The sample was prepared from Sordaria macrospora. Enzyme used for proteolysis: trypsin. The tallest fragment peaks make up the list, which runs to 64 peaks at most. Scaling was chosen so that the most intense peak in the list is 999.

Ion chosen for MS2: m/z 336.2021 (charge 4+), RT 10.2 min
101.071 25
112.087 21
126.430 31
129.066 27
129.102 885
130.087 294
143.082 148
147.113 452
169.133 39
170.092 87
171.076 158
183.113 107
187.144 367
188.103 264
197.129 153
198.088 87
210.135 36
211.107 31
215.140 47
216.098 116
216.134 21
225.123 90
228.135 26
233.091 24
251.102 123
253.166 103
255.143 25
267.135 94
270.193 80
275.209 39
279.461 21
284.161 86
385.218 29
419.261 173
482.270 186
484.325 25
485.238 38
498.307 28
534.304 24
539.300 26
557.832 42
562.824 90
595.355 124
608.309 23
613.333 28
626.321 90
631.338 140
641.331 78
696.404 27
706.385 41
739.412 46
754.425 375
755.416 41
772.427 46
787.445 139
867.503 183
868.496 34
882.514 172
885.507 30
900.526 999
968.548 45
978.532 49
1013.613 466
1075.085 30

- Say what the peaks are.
  147.113 -> y1; 275.209 -> y2; 419.261 -> y4; 210.135 -> y4^2; 631.338 -> y6; 787.445 -> y7; 900.526 -> y8; 1013.613 -> y9; 557.832 -> y10^2; 228.135 -> b2; 534.304 -> b10^2; 129.102 -> y1-H2O; 130.087 -> y1-NH3; 613.333 -> y6-H2O; 385.218 -> y7-H2O^2; 882.514 -> y8-H2O; 498.307 -> y9-H2O^2; 211.107 -> b2-NH3; 482.270 -> b9-NH3^2; 187.144 -> internal TL-CO; 188.103 -> internal NT-CO; 197.129 -> internal TL-H2O; 198.088 -> internal NT-H2O; 215.140 -> internal TL; 216.098 -> internal NT; 216.134 -> internal SK; 270.193 -> internal IR; 484.325 -> internal TLIR; 485.238 -> internal PDGSK; 112.087 -> imm. R-NH3

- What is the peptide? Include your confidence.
  INTLIRPDGSKK
Match confidence: almost certain

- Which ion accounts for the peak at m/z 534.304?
  At m/z 534.304 the ion is b10^2, which denotes the first 10 residues (INTLIRPDGS), charge 2+.

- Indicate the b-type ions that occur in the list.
  b2 and b10.